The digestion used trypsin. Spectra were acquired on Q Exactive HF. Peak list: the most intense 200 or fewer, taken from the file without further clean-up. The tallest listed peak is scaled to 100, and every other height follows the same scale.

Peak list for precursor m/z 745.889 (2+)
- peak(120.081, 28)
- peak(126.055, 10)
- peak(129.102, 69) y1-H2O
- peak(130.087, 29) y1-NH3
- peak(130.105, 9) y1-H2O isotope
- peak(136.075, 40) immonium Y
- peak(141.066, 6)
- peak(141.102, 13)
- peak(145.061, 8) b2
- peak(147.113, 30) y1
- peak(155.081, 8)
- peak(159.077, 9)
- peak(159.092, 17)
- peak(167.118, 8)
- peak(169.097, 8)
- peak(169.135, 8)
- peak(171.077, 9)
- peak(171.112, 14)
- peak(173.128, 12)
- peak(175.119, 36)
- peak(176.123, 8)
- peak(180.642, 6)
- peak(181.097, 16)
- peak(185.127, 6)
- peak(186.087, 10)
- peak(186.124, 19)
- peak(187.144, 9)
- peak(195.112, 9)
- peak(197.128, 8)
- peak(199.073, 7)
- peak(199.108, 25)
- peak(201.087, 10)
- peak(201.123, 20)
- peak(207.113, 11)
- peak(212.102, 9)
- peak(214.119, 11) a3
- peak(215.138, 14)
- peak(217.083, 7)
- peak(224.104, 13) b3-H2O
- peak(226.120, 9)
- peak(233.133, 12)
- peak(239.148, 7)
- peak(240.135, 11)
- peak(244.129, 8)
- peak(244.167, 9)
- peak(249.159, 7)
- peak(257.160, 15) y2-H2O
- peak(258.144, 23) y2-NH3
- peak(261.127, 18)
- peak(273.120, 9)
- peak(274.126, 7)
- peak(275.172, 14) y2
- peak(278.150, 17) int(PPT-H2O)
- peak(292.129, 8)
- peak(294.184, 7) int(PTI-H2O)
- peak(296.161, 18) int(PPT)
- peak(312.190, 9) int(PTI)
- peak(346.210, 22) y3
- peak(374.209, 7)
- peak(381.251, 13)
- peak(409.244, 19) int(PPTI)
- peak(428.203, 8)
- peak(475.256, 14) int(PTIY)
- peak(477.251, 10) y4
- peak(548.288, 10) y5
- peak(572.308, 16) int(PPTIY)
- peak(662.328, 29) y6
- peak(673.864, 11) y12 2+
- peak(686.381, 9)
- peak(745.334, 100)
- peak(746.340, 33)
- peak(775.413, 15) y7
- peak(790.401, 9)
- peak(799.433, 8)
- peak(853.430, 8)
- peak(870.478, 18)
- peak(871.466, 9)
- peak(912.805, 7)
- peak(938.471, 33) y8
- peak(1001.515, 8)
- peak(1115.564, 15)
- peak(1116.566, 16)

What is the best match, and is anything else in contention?
1. GSPPTIYINAMAQK | 99%

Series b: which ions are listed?
b2.